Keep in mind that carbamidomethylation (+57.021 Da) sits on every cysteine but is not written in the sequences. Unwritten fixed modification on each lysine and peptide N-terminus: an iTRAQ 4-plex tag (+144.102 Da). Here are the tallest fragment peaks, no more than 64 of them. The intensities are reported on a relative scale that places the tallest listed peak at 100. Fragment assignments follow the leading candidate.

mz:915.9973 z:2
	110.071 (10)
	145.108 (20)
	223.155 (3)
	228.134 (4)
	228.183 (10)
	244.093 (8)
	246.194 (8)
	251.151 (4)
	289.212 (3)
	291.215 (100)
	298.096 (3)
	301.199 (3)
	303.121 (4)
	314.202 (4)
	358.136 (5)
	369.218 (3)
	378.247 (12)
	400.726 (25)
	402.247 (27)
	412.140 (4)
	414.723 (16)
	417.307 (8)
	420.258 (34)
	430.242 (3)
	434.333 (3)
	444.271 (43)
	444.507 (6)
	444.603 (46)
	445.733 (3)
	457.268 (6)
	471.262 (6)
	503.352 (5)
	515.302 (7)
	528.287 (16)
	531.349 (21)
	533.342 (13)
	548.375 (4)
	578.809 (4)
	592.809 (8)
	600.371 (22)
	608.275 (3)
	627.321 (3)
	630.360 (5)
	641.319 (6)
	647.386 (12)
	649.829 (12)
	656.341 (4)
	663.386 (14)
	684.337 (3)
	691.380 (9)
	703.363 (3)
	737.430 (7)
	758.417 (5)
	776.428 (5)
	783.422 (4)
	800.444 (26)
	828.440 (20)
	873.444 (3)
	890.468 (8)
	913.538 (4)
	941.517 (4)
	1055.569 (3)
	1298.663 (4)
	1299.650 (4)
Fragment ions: immonium H = 110.07; cleaved tag = 145.11; internal HL-CO = 223.16; internal LN = 228.13; internal NE = 244.09; internal HL = 251.15; y1 = 291.22; internal CH = 298.10; internal NEN = 358.14; y2-H2O = 402.25; internal NCH = 412.14; b1 = 417.31; y2 = 420.26; b5²⁺ = 471.26; a2 = 503.35; b6²⁺ = 528.29; b2 = 531.35; y3 = 533.34; b7²⁺ = 592.81; y4-NH3 = 630.36; b8-NH3²⁺ = 641.32; y4 = 647.39; b8²⁺ = 649.83; a3 = 663.39; b3 = 691.38; y5-H2O = 758.42; y5 = 776.43; a4 = 800.44; b4 = 828.44; y6-NH3 = 873.44; y6 = 890.47; a5 = 913.54; b5 = 941.52; b6 = 1055.57; b8 = 1298.66; b8 13C = 1299.65
Possible identities:
1. KNCHLNENIEK (confidence 0.99)
PTMs: only the fixed ones; Error: +0.9 ppm; Intensity explained: 63%; Bond coverage: 10 of 10; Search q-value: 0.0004; Protein match: Isopentenyl-diphosphate Delta-isomerase 1 (IDI1, Q13907); Order not fixed by the main ion series: none

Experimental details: Derived from Homo sapiens. Recorded for this sample: strain: HCT116; material: cells; health: colorectal cancer; itraq mix: metastatic clone (116, 117) vs non-metastatic parent clone (114, 115). The digesting enzyme was trypsin. Mass spectrometer: LTQ Orbitrap Velos.